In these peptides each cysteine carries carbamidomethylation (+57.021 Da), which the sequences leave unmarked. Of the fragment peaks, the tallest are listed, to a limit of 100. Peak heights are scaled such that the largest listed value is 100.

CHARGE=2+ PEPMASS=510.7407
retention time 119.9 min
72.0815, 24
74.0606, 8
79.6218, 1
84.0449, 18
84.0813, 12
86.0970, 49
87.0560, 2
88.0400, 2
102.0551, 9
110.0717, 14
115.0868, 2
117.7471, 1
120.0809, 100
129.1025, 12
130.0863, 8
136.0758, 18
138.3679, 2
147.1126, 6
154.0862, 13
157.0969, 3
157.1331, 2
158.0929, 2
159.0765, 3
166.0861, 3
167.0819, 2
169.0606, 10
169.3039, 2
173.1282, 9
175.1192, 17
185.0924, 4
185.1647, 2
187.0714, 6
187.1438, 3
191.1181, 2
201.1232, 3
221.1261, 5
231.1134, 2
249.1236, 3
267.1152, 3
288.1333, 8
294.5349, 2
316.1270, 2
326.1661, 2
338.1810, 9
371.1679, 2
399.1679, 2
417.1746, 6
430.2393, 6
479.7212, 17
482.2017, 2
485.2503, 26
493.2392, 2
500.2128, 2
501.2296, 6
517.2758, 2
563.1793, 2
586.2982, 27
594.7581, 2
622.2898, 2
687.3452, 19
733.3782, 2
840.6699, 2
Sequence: EGFTTFYR
Confidence in the match: very high, 99%
Other candidates: nothing close
Modified residues: none | Formula: C48H65N11O14 | Precursor error: -4.3 ppm | Matched intensity: 54% | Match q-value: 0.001 | Neutral mass: 1019.467 Da
Assignments:
imm. T 74.0606
imm. E-H2O 84.0449
a1 102.0551
imm. F 120.0809
imm. Y 136.0758
y1-NH3 158.0929
a2 159.0765
b2-H2O 169.0606
y1 175.1192
b2 187.0714
internal FT-CO 221.1261
internal FT-H2O 231.1134
internal FT 249.1236
b3-H2O 316.1270
y2 338.1810
b4-H2O 417.1746
y3 485.2503
y4 586.2982
y5 687.3452

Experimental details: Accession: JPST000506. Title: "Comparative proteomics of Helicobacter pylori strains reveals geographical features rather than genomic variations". The sample: organism: Helicobacter pylori. The digestion used trypsin.